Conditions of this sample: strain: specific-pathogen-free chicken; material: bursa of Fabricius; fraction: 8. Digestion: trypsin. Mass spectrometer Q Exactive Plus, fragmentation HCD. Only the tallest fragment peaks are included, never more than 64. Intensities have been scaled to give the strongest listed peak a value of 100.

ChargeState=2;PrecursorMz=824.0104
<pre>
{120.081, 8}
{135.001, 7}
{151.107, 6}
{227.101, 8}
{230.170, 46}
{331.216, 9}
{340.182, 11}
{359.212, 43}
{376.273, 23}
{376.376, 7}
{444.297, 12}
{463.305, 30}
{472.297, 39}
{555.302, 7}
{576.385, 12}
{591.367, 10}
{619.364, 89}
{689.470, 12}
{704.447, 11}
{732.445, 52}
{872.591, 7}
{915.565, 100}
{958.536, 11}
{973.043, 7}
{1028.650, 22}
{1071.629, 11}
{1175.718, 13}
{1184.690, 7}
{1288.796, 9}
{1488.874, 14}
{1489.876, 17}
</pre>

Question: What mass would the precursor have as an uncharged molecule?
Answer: 1646.006 Da, i.e. (m/z − 1.00728) × 2.

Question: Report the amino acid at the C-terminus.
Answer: K = lysine.

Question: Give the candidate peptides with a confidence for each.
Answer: (tmt)-ELFLPELLSK(tmt), confident

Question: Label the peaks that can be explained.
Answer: y(6) (915.57), b(3) (619.36), b(4) (732.45), tag ion (230.17), b(1) (359.21), b(2) (472.30), y(2) (463.31), y(1) (376.27), y(7) (1028.65), y(8) (1175.72), y(3) (576.39), a(2) (444.30), y(4) (689.47), a(4) (704.45), internal-LPE (340.18), b(6) (958.54), b(7) (1071.63), a(3) (591.37), y(9) (1288.80), a(1) (331.22), internal-PE (227.10), immonium F (120.08), b(8) (1184.69)

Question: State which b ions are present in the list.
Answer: b1, b2, b3, b4, b6, b7 and b8.

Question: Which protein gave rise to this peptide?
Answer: BTB domain-containing protein (RCJMB04_31c15, Q5ZI24), residues 222 to 231 (other genes whose proteins hold it: 1).

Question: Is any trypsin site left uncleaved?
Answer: Missed sites: 0.

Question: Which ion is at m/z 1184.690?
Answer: The peak at m/z 1184.690 is b(8): the first 8 residues (ELFLPELL), charge 1+.